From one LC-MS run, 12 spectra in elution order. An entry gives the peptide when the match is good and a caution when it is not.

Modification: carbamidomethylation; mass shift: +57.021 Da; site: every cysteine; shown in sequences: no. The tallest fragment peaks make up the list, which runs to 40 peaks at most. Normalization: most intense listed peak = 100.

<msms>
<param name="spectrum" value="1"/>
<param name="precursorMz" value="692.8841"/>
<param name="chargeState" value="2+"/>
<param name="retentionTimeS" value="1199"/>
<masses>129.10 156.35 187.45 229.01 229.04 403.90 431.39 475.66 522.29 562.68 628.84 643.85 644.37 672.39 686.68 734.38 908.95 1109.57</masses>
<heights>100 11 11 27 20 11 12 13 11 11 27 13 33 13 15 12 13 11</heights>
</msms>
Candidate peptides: no confident match
Measured neutral mass: 1383.754 Da

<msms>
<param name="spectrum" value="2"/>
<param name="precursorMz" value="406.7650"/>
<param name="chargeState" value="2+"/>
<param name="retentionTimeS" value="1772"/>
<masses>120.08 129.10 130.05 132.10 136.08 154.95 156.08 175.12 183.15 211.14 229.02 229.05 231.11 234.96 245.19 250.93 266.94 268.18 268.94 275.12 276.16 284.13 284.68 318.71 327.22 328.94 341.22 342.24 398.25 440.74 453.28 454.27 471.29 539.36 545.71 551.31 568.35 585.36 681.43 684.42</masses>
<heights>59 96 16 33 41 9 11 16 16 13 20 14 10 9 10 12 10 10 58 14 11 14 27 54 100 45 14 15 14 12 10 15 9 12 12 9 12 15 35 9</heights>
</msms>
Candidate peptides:
  KVKDPLI - more likely than not
Measured neutral mass: 811.515 Da
Assigned peaks: b6 = 681.43, y1 = 132.10, b5^2 = 284.68, b4-17 = 454.27, y3 = 342.24, y5 = 585.36, b6^2 = 341.22, prec-17^2 = 398.25, b2-17 = 211.14, b5 = 568.35, b5-17^2 = 276.16, y2 = 245.19, b4-18 = 453.28, b4 = 471.29, y6 = 684.42, b5-17 = 551.31

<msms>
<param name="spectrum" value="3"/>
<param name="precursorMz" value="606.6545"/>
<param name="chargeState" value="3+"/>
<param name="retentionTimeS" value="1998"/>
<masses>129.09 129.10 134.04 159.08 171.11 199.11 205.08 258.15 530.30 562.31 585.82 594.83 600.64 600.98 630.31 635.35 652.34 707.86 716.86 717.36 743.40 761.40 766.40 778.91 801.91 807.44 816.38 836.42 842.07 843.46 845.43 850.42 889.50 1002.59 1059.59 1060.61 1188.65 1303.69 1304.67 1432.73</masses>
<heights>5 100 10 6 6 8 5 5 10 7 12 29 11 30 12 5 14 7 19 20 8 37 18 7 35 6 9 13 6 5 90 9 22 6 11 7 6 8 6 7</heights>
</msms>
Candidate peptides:
  KEEKDFRKKFKYDG - highly likely
PTMs: none | Calculated mass: 1816.9472 Da | Share of listed intensity explained: 36% | Bonds covered: 4 of 13 | Measured neutral mass: 1816.942 Da | Order taken from the database: E3-K4, F6-G14
Assigned peaks: y13^2 = 845.43, prec-17^3 = 600.98, y9^2 = 594.83, y10^2 = 652.34, y13-18^2 = 836.42, b5 = 630.31, y9-18^2 = 585.82, prec-18^3 = 600.64, y10 = 1303.69, y9 = 1188.65, b2 = 258.15

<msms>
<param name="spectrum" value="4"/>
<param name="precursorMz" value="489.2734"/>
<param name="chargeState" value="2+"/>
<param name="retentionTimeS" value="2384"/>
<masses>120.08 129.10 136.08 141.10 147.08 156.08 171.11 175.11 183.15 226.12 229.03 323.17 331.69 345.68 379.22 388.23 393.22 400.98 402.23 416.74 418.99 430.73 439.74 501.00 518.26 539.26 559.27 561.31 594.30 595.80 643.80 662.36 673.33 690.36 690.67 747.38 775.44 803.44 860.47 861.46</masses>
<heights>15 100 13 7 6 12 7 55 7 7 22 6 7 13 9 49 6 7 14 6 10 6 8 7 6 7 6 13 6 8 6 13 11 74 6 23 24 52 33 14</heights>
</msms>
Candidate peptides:
  KRFEELGV - more likely than not
Measured neutral mass: 976.532 Da
Assigned peaks: b5 = 690.36, y2 = 175.11, b6 = 803.44, b7 = 860.47, a6 = 775.44, immonium F = 120.08, b6^2 = 402.23, b5^2 = 345.68, b4 = 561.31, a5 = 662.36, b5-17 = 673.33, int. LG = 171.11, b6-18^2 = 393.22, b7^2 = 430.73

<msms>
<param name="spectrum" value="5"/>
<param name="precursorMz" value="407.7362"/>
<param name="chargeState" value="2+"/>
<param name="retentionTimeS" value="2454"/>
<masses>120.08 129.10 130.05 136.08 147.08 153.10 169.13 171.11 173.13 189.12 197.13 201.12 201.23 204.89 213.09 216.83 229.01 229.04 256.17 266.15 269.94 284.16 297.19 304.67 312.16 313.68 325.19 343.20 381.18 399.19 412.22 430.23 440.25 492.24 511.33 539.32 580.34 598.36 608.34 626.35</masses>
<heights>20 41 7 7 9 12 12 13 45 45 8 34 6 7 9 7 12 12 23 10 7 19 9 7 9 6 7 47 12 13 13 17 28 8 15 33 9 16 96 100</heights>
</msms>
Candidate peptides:
  KVDPVSLG - more likely than not
Measured neutral mass: 813.458 Da
Assigned peaks: b6 = 626.35, b6-18 = 608.34, b3 = 343.20, int. SL-28 = 173.13, y2 = 189.12, int. SL = 201.12, b5 = 539.32, b4 = 440.25, int. PVS = 284.16, a6 = 598.36, a5 = 511.33, y2-18 = 171.11, int. DPVS = 399.19, int. PV-28 = 169.13, int. PVS-18 = 266.15, int. VDP = 312.16, int. DP = 213.09, int. PV = 197.13, b6-18^2 = 304.67, b3-18 = 325.19, b6^2 = 313.68

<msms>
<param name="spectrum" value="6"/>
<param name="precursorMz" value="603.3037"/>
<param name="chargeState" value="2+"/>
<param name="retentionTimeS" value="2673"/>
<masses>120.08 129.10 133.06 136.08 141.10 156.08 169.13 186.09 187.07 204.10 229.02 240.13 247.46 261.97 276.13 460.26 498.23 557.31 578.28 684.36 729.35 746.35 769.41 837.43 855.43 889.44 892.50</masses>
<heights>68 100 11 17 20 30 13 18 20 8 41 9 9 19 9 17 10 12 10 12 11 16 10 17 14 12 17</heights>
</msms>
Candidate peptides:
  KAM[Oxidation]LPPNSFQG - highly likely
PTMs: oxidation on M3 | Calculated mass: 1204.5910 Da | Share of listed intensity explained: 35% | Bonds covered: 4 of 10 | Measured neutral mass: 1204.593 Da | Order taken from the database: K1-L4, P6-S8, Q10-G11
Assigned peaks: immonium F = 120.08, y2-17 = 187.07, y2-18 = 186.09, b4 = 460.26, b8-18 = 837.43, y7 = 746.35, b8 = 855.43, b5 = 557.31, y2 = 204.10

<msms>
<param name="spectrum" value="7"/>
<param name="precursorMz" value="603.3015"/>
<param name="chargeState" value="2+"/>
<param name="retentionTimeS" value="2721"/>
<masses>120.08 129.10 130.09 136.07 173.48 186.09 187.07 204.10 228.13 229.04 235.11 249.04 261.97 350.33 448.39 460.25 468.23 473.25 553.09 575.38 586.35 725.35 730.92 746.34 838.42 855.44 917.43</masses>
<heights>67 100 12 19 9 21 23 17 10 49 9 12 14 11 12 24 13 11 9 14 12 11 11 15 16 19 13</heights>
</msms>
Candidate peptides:
  KAM[Oxidation]LPPNSFQG - highly likely
PTMs: oxidation on M3 | Calculated mass: 1204.5910 Da | Share of listed intensity explained: 36% | Bonds covered: 3 of 10 | Measured neutral mass: 1204.588 Da | Order taken from the database: K1-L4, P5-S8, Q10-G11
Assigned peaks: immonium F = 120.08, b4 = 460.25, y2-17 = 187.07, y2-18 = 186.09, b8 = 855.44, y2 = 204.10, b8-17 = 838.42, y7 = 746.34

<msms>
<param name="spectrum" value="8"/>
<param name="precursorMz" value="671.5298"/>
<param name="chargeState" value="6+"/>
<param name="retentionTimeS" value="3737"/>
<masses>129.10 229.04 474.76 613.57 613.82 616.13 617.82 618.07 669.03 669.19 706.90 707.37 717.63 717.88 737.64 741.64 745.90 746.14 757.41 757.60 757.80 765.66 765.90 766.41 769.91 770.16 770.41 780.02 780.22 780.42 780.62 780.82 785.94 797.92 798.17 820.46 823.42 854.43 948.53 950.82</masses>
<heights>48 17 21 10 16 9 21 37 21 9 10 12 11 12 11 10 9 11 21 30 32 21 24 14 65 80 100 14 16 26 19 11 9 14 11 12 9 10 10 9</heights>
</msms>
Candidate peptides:
  KLAAGHELQPLAIVDQRPSSRASSRASSRPRPDDLEI - about even
Measured neutral mass: 4023.135 Da
Assigned peaks: b15-17^2 = 770.41, b22^3 = 780.42, b9^2 = 474.76, b7 = 707.37, b8 = 820.46, b9 = 948.53, y22^3 = 823.42

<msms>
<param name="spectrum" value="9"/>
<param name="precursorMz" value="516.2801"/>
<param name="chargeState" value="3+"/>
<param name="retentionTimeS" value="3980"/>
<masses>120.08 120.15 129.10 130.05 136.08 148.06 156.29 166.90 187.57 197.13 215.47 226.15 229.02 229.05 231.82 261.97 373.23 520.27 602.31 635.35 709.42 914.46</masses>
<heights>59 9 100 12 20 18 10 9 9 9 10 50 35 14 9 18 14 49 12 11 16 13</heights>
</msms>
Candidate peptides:
  KKWNLDELPKFE - highly likely
PTMs: none | Calculated mass: 1545.8191 Da | Share of listed intensity explained: 60% | Bonds covered: 4 of 11 | Measured neutral mass: 1545.818 Da | Order taken from the database: W3-E7, P9-F11
Assigned peaks: b2^2 = 129.10, immonium F = 120.08, int. PK = 226.15, y4 = 520.27, y1 = 148.06, b7 = 914.46, y1-18 = 130.05

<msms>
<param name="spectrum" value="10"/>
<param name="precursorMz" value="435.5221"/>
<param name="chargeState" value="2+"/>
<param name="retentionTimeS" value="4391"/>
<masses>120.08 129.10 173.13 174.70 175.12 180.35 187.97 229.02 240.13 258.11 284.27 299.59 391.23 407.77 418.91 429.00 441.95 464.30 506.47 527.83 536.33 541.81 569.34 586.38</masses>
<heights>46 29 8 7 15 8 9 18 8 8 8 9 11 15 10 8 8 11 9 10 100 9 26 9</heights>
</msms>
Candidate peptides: none found
Measured neutral mass: 869.030 Da

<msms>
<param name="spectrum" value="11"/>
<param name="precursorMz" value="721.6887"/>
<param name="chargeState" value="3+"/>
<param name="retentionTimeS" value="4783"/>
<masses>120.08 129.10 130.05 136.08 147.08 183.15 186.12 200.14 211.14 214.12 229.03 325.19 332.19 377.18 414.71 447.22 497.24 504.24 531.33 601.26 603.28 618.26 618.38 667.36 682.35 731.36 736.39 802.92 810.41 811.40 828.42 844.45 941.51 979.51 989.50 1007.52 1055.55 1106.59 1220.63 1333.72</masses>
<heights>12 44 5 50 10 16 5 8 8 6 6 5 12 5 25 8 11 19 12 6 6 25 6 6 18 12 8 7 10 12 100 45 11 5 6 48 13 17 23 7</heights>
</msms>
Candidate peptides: unknown
Measured neutral mass: 2162.044 Da

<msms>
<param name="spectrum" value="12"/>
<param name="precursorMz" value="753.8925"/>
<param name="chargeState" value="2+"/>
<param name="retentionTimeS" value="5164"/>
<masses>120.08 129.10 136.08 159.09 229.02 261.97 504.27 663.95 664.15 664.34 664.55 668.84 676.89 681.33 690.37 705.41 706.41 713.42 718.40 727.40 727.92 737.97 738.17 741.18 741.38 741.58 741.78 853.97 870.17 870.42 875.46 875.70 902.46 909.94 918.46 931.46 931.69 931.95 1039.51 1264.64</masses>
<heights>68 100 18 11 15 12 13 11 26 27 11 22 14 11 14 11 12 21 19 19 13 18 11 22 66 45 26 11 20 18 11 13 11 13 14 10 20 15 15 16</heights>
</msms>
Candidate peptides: no reliable match
Measured neutral mass: 1505.770 Da

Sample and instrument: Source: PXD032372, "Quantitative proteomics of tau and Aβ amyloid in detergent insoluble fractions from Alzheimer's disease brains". The biological material was derived from Homo sapiens. Experimental condition: material: frontal cortex; clinical group: Alzheimer's disease. Digested with Lys-N. Which instrument and fragmentation? Orbitrap Eclipse and HCD.